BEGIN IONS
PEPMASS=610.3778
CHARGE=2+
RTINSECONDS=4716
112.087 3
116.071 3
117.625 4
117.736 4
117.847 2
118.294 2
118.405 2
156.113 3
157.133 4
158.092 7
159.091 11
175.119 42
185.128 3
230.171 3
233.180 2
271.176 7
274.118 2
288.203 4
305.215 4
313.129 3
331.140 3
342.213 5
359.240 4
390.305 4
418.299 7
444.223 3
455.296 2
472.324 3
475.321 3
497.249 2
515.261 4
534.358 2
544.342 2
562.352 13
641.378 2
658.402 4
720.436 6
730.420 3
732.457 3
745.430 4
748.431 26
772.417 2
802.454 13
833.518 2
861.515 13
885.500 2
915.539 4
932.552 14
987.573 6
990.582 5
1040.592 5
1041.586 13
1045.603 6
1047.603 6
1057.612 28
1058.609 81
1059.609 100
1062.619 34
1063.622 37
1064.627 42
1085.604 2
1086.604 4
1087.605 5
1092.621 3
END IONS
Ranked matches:
1. (+304.21)-LGSWLAIR | 99%
Modifications: a TMTpro tag on the N-terminus
Intensity explained: 34%
Bonds covered: 7 of 7
Protein's organism: Homo sapiens
Residues the ladder does not order: none
Ions assigned:
175.119,y_1
288.203,y_2
359.240,y_3
472.324,y_4
658.402,y_5
745.430,y_6
802.454,y_7
418.299,b_1
475.321,b_2
562.352,b_3
748.431,b_4
861.515,b_5
932.552,b_6
158.092,y_1-NH3
271.176,y_2-NH3
342.213,y_3-NH3
455.296,y_4-NH3
641.378,y_5-NH3
544.342,b_3-H2O
730.420,b_4-H2O
390.305,a_1
534.358,a_3
720.436,a_4
833.518,a_5
313.129,internal-GSW-H2O
331.140,internal-GSW
444.223,internal-GSWL
112.087,Imm-R-NH3
159.091,Imm-W
305.215,tag ion

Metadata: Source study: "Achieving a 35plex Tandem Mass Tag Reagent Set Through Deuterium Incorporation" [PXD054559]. In terms of species, the sample is from Homo sapiens. Sample details: material: cells. Protease used: trypsin. The data were collected using HCD fragmentation.